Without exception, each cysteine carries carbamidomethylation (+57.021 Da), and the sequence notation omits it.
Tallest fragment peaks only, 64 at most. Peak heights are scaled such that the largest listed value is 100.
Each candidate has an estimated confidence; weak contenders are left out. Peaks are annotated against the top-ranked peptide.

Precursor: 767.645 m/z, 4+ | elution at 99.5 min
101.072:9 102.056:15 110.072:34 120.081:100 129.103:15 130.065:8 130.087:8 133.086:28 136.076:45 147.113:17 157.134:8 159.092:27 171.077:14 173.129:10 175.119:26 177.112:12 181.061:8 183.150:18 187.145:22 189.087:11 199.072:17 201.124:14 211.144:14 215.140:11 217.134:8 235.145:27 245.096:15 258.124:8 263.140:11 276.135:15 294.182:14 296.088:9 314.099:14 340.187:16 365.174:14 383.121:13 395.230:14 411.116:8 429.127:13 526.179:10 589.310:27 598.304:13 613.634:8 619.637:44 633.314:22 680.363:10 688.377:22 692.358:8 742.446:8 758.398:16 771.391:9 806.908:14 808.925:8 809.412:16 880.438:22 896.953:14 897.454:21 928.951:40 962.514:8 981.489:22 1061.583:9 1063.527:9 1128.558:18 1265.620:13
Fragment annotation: 175.119 is y1; 589.310 is y4; 688.377 is y5; 1063.527 is y8; 758.398 is y12^2; 808.925 is y13^2; 263.140 is b2; 235.145 is a2; 340.187 is int. PIE; 101.072 is Imm-Q; 102.056 is Imm-E; 120.081 is Imm-F; 136.076 is Imm-Y; 159.092 is Imm-W
Ranked matches: {"YVWAATAGGVFQSITPIEIDM(ox)IVGK(gg)DR": 0.90}
Mods: oxidation on M21 and a diglycine remnant of ubiquitin on K25
Bond coverage: 7 of 26
Taxon: Homo sapiens
Precursor neutral mass: 3066.551 Da
Residues whose order the peaks leave open: Y1-V2, W3-I14, P16-I19, D20-I22, G24-D26
Another precursor seems to contribute: ESDDPM(ox)AYIHFTAEGEVTFK, 3+, precursor 768.34. Ions: 147.113 is y1; 294.182 is y2; 395.230 is y3; 680.363 is y6; 809.412 is y7; 981.489 is y9; 1128.558 is y10; 1265.620 is y11

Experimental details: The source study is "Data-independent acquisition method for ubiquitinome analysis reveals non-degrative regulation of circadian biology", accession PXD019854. Source organism: Homo sapiens. The sample: strain: U2OS; material: cells; treatment: MG132 (proteasome inhibitor); dose: 10 µM; time: 4 h; medium: DMEM with 10% fetal bovine serum; extract: diGly (K-ε-GG) antibody enrichment; fraction: pool P2. The digestion used trypsin. Instrument: Q Exactive; fragmentation: HCD.